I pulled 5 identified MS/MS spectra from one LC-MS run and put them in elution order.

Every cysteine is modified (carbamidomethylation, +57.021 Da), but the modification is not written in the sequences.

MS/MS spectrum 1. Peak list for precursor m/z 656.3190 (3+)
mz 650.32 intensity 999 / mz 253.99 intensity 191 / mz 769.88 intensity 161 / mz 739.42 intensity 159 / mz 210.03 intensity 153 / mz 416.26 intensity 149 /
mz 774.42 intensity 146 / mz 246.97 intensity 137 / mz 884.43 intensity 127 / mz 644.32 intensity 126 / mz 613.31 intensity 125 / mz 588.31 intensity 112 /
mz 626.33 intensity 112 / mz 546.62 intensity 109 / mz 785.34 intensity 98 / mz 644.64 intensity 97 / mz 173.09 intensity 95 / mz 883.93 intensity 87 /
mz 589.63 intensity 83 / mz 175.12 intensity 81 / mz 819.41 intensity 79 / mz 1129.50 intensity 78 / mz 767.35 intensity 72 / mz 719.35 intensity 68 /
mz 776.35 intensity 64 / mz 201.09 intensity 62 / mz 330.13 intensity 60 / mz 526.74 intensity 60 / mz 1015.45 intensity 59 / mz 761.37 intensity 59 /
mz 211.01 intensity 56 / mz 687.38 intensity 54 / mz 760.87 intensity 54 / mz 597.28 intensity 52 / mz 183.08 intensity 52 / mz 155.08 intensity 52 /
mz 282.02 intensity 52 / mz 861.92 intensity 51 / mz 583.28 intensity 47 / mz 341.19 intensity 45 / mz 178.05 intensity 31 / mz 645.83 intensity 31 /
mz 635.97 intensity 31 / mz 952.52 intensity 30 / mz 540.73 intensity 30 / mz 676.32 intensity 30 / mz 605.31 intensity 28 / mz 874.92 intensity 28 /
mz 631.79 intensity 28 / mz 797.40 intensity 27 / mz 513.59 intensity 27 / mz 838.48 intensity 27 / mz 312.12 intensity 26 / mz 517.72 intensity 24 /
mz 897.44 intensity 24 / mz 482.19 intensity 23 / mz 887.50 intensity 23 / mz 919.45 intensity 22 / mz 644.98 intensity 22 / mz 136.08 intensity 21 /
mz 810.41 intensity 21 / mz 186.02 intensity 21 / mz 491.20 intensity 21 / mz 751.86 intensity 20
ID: EAEVTEVGQVLSVGDGIAR plus a calcium ion in place of two protons (+37.947 Da), site not determined [0.90]
Annotation:
mz 650.32 intensity 999 <prec-H2O+++> / mz 253.99 intensity 191 <unassigned> / mz 769.88 intensity 161 <y15++> / mz 739.42 intensity 159 <unassigned> / mz 210.03 intensity 153 <unassigned> / mz 416.26 intensity 149 <y4> /
mz 774.42 intensity 146 <y8> / mz 246.97 intensity 137 <unassigned> / mz 884.43 intensity 127 <y17++ isotope> / mz 644.32 intensity 126 <unassigned> / mz 613.31 intensity 125 <y18+++> / mz 588.31 intensity 112 <y6> /
mz 626.33 intensity 112 <unassigned> / mz 546.62 intensity 109 <unassigned> / mz 785.34 intensity 98 <unassigned> / mz 644.64 intensity 97 <unassigned> / mz 173.09 intensity 95 <a2> / mz 883.93 intensity 87 <y17++> /
mz 589.63 intensity 83 <y17+++> / mz 175.12 intensity 81 <y1> / mz 819.41 intensity 79 <y16++> / mz 1129.50 intensity 78 <unassigned> / mz 767.35 intensity 72 <unassigned> / mz 719.35 intensity 68 <y14++> /
mz 776.35 intensity 64 <unassigned> / mz 201.09 intensity 62 <b2> / mz 330.13 intensity 60 <b3> / mz 526.74 intensity 60 <unassigned> / mz 1015.45 intensity 59 <unassigned> / mz 761.37 intensity 59 <y15-NH3++> /
mz 211.01 intensity 56 <unassigned> / mz 687.38 intensity 54 <y7> / mz 760.87 intensity 54 <y15-H2O++> / mz 597.28 intensity 52 <unassigned> / mz 183.08 intensity 52 <b2-H2O> / mz 155.08 intensity 52 <unassigned> /
mz 282.02 intensity 52 <unassigned> / mz 861.92 intensity 51 <unassigned> / mz 583.28 intensity 47 <unassigned> / mz 341.19 intensity 45 <unassigned> / mz 178.05 intensity 31 <unassigned> / mz 645.83 intensity 31 <unassigned> /
mz 635.97 intensity 31 <unassigned> / mz 952.52 intensity 30 <unassigned> / mz 540.73 intensity 30 <unassigned> / mz 676.32 intensity 30 <unassigned> / mz 605.31 intensity 28 <unassigned> / mz 874.92 intensity 28 <y17-H2O++> /
mz 631.79 intensity 28 <unassigned> / mz 797.40 intensity 27 <unassigned> / mz 513.59 intensity 27 <unassigned> / mz 838.48 intensity 27 <unassigned> / mz 312.12 intensity 26 <b3-H2O> / mz 517.72 intensity 24 <unassigned> /
mz 897.44 intensity 24 <unassigned> / mz 482.19 intensity 23 <unassigned> / mz 887.50 intensity 23 <y9> / mz 919.45 intensity 22 <y18++> / mz 644.98 intensity 22 <unassigned> / mz 136.08 intensity 21 <unassigned> /
mz 810.41 intensity 21 <y16-H2O++> / mz 186.02 intensity 21 <unassigned> / mz 491.20 intensity 21 <unassigned> / mz 751.86 intensity 20 <unassigned>

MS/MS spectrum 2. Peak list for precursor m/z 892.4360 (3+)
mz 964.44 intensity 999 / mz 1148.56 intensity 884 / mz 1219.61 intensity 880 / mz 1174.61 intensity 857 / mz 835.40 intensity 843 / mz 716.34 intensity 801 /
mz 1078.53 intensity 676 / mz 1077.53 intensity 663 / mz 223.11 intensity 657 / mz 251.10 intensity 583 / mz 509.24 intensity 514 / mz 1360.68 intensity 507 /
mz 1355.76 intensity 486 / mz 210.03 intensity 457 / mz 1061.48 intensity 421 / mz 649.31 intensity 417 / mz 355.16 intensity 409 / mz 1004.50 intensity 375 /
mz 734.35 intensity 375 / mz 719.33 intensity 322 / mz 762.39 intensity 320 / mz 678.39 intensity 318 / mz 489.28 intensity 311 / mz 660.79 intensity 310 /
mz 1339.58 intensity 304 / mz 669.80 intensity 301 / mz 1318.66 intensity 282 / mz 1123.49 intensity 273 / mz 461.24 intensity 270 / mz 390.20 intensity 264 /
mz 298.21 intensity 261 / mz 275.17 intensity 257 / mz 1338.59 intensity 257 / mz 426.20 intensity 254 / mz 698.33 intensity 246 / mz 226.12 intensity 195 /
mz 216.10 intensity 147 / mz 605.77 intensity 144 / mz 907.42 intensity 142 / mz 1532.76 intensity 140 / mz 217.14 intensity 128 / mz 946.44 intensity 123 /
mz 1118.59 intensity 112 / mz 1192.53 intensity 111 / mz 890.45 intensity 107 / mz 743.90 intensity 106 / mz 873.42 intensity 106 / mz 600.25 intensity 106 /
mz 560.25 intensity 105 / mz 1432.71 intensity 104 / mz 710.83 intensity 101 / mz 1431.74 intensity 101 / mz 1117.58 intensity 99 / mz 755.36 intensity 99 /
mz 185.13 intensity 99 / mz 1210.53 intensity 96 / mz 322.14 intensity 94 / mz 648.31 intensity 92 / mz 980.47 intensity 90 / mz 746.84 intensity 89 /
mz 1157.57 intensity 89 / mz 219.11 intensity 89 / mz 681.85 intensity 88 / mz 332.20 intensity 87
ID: QAAM[Oxidation]AAGVPQEATAWGLNQLCGSGLR as its M+2 isotope [0.90]
Annotation:
mz 964.44 intensity 999 <unassigned> / mz 1148.56 intensity 884 <unassigned> / mz 1219.61 intensity 880 <unassigned> / mz 1174.61 intensity 857 <y11> / mz 835.40 intensity 843 <unassigned> / mz 716.34 intensity 801 <b8> /
mz 1078.53 intensity 676 <b12-CH4SO isotope> / mz 1077.53 intensity 663 <b12-CH4SO> / mz 223.11 intensity 657 <unassigned> / mz 251.10 intensity 583 <unassigned> / mz 509.24 intensity 514 <unassigned> / mz 1360.68 intensity 507 <y12> /
mz 1355.76 intensity 486 <unassigned> / mz 210.03 intensity 457 <unassigned> / mz 1061.48 intensity 421 <unassigned> / mz 649.31 intensity 417 <y6> / mz 355.16 intensity 409 <PQE internal> / mz 1004.50 intensity 375 <y9> /
mz 734.35 intensity 375 <unassigned> / mz 719.33 intensity 322 <unassigned> / mz 762.39 intensity 320 <y7> / mz 678.39 intensity 318 <unassigned> / mz 489.28 intensity 311 <y5> / mz 660.79 intensity 310 <unassigned> /
mz 1339.58 intensity 304 <unassigned> / mz 669.80 intensity 301 <unassigned> / mz 1318.66 intensity 282 <unassigned> / mz 1123.49 intensity 273 <unassigned> / mz 461.24 intensity 270 <unassigned> / mz 390.20 intensity 264 <unassigned> /
mz 298.21 intensity 261 <unassigned> / mz 275.17 intensity 257 <unassigned> / mz 1338.59 intensity 257 <unassigned> / mz 426.20 intensity 254 <PQEA internal> / mz 698.33 intensity 246 <b8-H2O> / mz 226.12 intensity 195 <unassigned> /
mz 216.10 intensity 147 <unassigned> / mz 605.77 intensity 144 <unassigned> / mz 907.42 intensity 142 <unassigned> / mz 1532.76 intensity 140 <y14> / mz 217.14 intensity 128 <unassigned> / mz 946.44 intensity 123 <unassigned> /
mz 1118.59 intensity 112 <y10 isotope> / mz 1192.53 intensity 111 <unassigned> / mz 890.45 intensity 107 <y8> / mz 743.90 intensity 106 <unassigned> / mz 873.42 intensity 106 <y8-NH3> / mz 600.25 intensity 106 <b7-NH3> /
mz 560.25 intensity 105 <b6> / mz 1432.71 intensity 104 <unassigned> / mz 710.83 intensity 101 <unassigned> / mz 1431.74 intensity 101 <y13> / mz 1117.58 intensity 99 <y10> / mz 755.36 intensity 99 <unassigned> /
mz 185.13 intensity 99 <unassigned> / mz 1210.53 intensity 96 <unassigned> / mz 322.14 intensity 94 <unassigned> / mz 648.31 intensity 92 <unassigned> / mz 980.47 intensity 90 <unassigned> / mz 746.84 intensity 89 <unassigned> /
mz 1157.57 intensity 89 <y11-NH3> / mz 219.11 intensity 89 <unassigned> / mz 681.85 intensity 88 <unassigned> / mz 332.20 intensity 87 <unassigned>

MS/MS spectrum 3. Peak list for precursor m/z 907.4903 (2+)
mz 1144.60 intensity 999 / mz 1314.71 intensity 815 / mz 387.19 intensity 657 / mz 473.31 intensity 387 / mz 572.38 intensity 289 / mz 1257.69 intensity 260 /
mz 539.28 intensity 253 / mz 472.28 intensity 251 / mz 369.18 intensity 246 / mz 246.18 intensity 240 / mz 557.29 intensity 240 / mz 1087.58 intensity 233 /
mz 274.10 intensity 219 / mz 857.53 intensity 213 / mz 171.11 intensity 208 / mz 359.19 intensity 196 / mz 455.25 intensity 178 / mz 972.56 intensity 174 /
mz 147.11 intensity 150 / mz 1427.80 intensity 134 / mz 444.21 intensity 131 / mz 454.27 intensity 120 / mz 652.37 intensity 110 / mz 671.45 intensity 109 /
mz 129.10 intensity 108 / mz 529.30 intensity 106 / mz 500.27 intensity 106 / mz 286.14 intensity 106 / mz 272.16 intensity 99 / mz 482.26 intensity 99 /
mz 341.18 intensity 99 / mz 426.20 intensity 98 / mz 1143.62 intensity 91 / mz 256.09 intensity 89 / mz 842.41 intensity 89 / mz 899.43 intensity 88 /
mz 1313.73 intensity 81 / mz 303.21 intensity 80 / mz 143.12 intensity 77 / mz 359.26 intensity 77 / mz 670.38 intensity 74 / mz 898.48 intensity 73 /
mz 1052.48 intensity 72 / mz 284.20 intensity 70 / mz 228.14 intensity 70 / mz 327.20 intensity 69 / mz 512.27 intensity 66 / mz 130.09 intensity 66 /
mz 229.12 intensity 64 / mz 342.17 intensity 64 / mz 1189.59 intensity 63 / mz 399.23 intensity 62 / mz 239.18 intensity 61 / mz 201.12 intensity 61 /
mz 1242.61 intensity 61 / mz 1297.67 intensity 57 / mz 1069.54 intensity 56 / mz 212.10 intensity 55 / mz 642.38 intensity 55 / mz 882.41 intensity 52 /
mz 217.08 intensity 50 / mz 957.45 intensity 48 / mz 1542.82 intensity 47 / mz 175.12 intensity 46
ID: IGTDLGLGN[Deamidated]DWVVNIVK [0.99]
Annotation:
mz 1144.60 intensity 999 <y10> / mz 1314.71 intensity 815 <y12> / mz 387.19 intensity 657 <b4> / mz 473.31 intensity 387 <y4> / mz 572.38 intensity 289 <y5> / mz 1257.69 intensity 260 <y11> /
mz 539.28 intensity 253 <b6-H2O> / mz 472.28 intensity 251 <a5> / mz 369.18 intensity 246 <b4-H2O> / mz 246.18 intensity 240 <y2> / mz 557.29 intensity 240 <b6> / mz 1087.58 intensity 233 <y9> /
mz 274.10 intensity 219 <GTD internal> / mz 857.53 intensity 213 <y7> / mz 171.11 intensity 208 <b2> / mz 359.19 intensity 196 <a4> / mz 455.25 intensity 178 <unassigned> / mz 972.56 intensity 174 <y8> /
mz 147.11 intensity 150 <y1> / mz 1427.80 intensity 134 <y13> / mz 444.21 intensity 131 <unassigned> / mz 454.27 intensity 120 <unassigned> / mz 652.37 intensity 110 <b7-H2O> / mz 671.45 intensity 109 <y6> /
mz 129.10 intensity 108 <y1-H2O> / mz 529.30 intensity 106 <a6> / mz 500.27 intensity 106 <b5> / mz 286.14 intensity 106 <DLG internal> / mz 272.16 intensity 99 <b3> / mz 482.26 intensity 99 <b5-H2O> /
mz 341.18 intensity 99 <unassigned> / mz 426.20 intensity 98 <unassigned> / mz 1143.62 intensity 91 <unassigned> / mz 256.09 intensity 89 <GTD-H2O internal> / mz 842.41 intensity 89 <unassigned> / mz 899.43 intensity 88 <unassigned> /
mz 1313.73 intensity 81 <unassigned> / mz 303.21 intensity 80 <unassigned> / mz 143.12 intensity 77 <a2> / mz 359.26 intensity 77 <y3> / mz 670.38 intensity 74 <b7> / mz 898.48 intensity 73 <prec-H2O++> /
mz 1052.48 intensity 72 <unassigned> / mz 284.20 intensity 70 <LGL internal> / mz 228.14 intensity 70 <NI internal> / mz 327.20 intensity 69 <VNI internal> / mz 512.27 intensity 66 <unassigned> / mz 130.09 intensity 66 <y1-NH3> /
mz 229.12 intensity 64 <DL internal> / mz 342.17 intensity 64 <unassigned> / mz 1189.59 intensity 63 <unassigned> / mz 399.23 intensity 62 <unassigned> / mz 239.18 intensity 61 <unassigned> / mz 201.12 intensity 61 <DL-CO internal> /
mz 1242.61 intensity 61 <b12> / mz 1297.67 intensity 57 <y12-NH3> / mz 1069.54 intensity 56 <unassigned> / mz 212.10 intensity 55 <unassigned> / mz 642.38 intensity 55 <a7> / mz 882.41 intensity 52 <unassigned> /
mz 217.08 intensity 50 <TD internal> / mz 957.45 intensity 48 <b10> / mz 1542.82 intensity 47 <y14> / mz 175.12 intensity 46 <unassigned>

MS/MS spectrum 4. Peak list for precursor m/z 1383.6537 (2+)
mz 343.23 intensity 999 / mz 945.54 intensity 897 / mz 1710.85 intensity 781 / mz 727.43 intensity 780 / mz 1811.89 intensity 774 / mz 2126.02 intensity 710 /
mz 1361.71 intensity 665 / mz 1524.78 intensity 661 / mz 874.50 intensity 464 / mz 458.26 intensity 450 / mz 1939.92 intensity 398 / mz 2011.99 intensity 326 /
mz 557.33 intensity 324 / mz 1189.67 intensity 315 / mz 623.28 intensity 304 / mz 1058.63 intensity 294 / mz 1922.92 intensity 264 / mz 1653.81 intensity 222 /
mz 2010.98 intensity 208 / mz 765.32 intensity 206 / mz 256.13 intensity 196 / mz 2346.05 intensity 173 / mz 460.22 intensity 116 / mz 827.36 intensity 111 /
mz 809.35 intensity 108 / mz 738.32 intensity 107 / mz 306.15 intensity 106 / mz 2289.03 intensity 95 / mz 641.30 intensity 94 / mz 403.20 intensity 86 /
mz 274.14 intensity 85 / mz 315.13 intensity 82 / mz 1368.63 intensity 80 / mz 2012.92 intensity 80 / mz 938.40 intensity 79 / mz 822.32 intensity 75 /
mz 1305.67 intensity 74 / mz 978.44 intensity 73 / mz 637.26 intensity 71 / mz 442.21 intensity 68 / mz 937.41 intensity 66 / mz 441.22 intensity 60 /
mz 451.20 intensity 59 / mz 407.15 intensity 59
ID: TATFGYN[Deamidated]AQTGEYGDMIAFGIVDPVK [0.95]
Annotation:
mz 343.23 intensity 999 <y3> / mz 945.54 intensity 897 <y9> / mz 1710.85 intensity 781 <y16> / mz 727.43 intensity 780 <y7> / mz 1811.89 intensity 774 <y17> / mz 2126.02 intensity 710 <y20> /
mz 1361.71 intensity 665 <y13> / mz 1524.78 intensity 661 <y14> / mz 874.50 intensity 464 <y8> / mz 458.26 intensity 450 <y4> / mz 1939.92 intensity 398 <y18> / mz 2011.99 intensity 326 <y19 isotope> /
mz 557.33 intensity 324 <y5> / mz 1189.67 intensity 315 <y11> / mz 623.28 intensity 304 <b6-H2O> / mz 1058.63 intensity 294 <y10> / mz 1922.92 intensity 264 <y18-NH3> / mz 1653.81 intensity 222 <y15> /
mz 2010.98 intensity 208 <y19> / mz 765.32 intensity 206 <unassigned> / mz 256.13 intensity 196 <b3-H2O> / mz 2346.05 intensity 173 <y22> / mz 460.22 intensity 116 <b5-H2O> / mz 827.36 intensity 111 <b8> /
mz 809.35 intensity 108 <b8-H2O> / mz 738.32 intensity 107 <b7-H2O> / mz 306.15 intensity 106 <TFG internal> / mz 2289.03 intensity 95 <y21> / mz 641.30 intensity 94 <b6> / mz 403.20 intensity 86 <b4-H2O> /
mz 274.14 intensity 85 <b3> / mz 315.13 intensity 82 <N[Deamidated]AQ internal> / mz 1368.63 intensity 80 <unassigned> / mz 2012.92 intensity 80 <unassigned> / mz 938.40 intensity 79 <b9-NH3> / mz 822.32 intensity 75 <unassigned> /
mz 1305.67 intensity 74 <unassigned> / mz 978.44 intensity 73 <unassigned> / mz 637.26 intensity 71 <unassigned> / mz 442.21 intensity 68 <unassigned> / mz 937.41 intensity 66 <b9-H2O> / mz 441.22 intensity 60 <unassigned> /
mz 451.20 intensity 59 <unassigned> / mz 407.15 intensity 59 <unassigned>

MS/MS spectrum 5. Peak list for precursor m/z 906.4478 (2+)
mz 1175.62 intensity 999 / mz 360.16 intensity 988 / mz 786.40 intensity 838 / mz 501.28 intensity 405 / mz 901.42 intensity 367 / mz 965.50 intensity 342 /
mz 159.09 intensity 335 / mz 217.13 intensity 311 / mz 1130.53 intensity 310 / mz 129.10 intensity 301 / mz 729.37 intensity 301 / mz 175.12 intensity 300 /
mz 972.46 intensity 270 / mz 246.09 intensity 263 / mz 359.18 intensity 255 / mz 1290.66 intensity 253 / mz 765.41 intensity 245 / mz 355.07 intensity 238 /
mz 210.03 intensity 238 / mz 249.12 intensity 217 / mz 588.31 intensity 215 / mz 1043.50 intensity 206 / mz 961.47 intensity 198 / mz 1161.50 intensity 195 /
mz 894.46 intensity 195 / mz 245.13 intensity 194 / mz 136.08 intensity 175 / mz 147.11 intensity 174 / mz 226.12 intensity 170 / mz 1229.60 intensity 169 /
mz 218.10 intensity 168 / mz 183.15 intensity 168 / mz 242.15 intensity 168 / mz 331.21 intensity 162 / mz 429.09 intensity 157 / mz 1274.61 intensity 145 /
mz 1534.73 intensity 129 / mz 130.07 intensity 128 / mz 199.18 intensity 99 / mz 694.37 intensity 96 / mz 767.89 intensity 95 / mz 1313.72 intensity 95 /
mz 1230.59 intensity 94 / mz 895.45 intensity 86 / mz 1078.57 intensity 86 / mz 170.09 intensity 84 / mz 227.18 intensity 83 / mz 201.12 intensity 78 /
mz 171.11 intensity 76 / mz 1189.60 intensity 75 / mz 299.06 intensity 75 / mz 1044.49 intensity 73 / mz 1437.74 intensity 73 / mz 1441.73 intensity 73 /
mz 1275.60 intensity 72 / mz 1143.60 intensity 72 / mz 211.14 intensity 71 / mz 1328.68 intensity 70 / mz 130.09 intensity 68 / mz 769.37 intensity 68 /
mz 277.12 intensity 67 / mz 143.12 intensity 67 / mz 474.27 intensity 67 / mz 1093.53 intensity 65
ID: EFPFDPLAEAGFMLAR as its M+1 isotope [0.99]
Annotation:
mz 1175.62 intensity 999 <y11> / mz 360.16 intensity 988 <PFD internal> / mz 786.40 intensity 838 <unassigned> / mz 501.28 intensity 405 <unassigned> / mz 901.42 intensity 367 <unassigned> / mz 965.50 intensity 342 <y9> /
mz 159.09 intensity 335 <unassigned> / mz 217.13 intensity 311 <unassigned> / mz 1130.53 intensity 310 <unassigned> / mz 129.10 intensity 301 <unassigned> / mz 729.37 intensity 301 <unassigned> / mz 175.12 intensity 300 <y1> /
mz 972.46 intensity 270 <unassigned> / mz 246.09 intensity 263 <unassigned> / mz 359.18 intensity 255 <unassigned> / mz 1290.66 intensity 253 <y12> / mz 765.41 intensity 245 <y7> / mz 355.07 intensity 238 <unassigned> /
mz 210.03 intensity 238 <unassigned> / mz 249.12 intensity 217 <a2> / mz 588.31 intensity 215 <y11++> / mz 1043.50 intensity 206 <unassigned> / mz 961.47 intensity 198 <unassigned> / mz 1161.50 intensity 195 <unassigned> /
mz 894.46 intensity 195 <y8> / mz 245.13 intensity 194 <unassigned> / mz 136.08 intensity 175 <unassigned> / mz 147.11 intensity 174 <unassigned> / mz 226.12 intensity 170 <unassigned> / mz 1229.60 intensity 169 <unassigned> /
mz 218.10 intensity 168 <unassigned> / mz 183.15 intensity 168 <unassigned> / mz 242.15 intensity 168 <unassigned> / mz 331.21 intensity 162 <unassigned> / mz 429.09 intensity 157 <unassigned> / mz 1274.61 intensity 145 <unassigned> /
mz 1534.73 intensity 129 <unassigned> / mz 130.07 intensity 128 <unassigned> / mz 199.18 intensity 99 <unassigned> / mz 694.37 intensity 96 <y6> / mz 767.89 intensity 95 <y14++> / mz 1313.72 intensity 95 <unassigned> /
mz 1230.59 intensity 94 <unassigned> / mz 895.45 intensity 86 <unassigned> / mz 1078.57 intensity 86 <y10> / mz 170.09 intensity 84 <unassigned> / mz 227.18 intensity 83 <unassigned> / mz 201.12 intensity 78 <unassigned> /
mz 171.11 intensity 76 <unassigned> / mz 1189.60 intensity 75 <unassigned> / mz 299.06 intensity 75 <unassigned> / mz 1044.49 intensity 73 <unassigned> / mz 1437.74 intensity 73 <y13> / mz 1441.73 intensity 73 <unassigned> /
mz 1275.60 intensity 72 <unassigned> / mz 1143.60 intensity 72 <unassigned> / mz 211.14 intensity 71 <unassigned> / mz 1328.68 intensity 70 <unassigned> / mz 130.09 intensity 68 <unassigned> / mz 769.37 intensity 68 <unassigned> /
mz 277.12 intensity 67 <b2> / mz 143.12 intensity 67 <unassigned> / mz 474.27 intensity 67 <unassigned> / mz 1093.53 intensity 65 <unassigned>

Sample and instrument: The protein sample was treated with trypsin for digestion. Spectra were acquired on Q Exactive.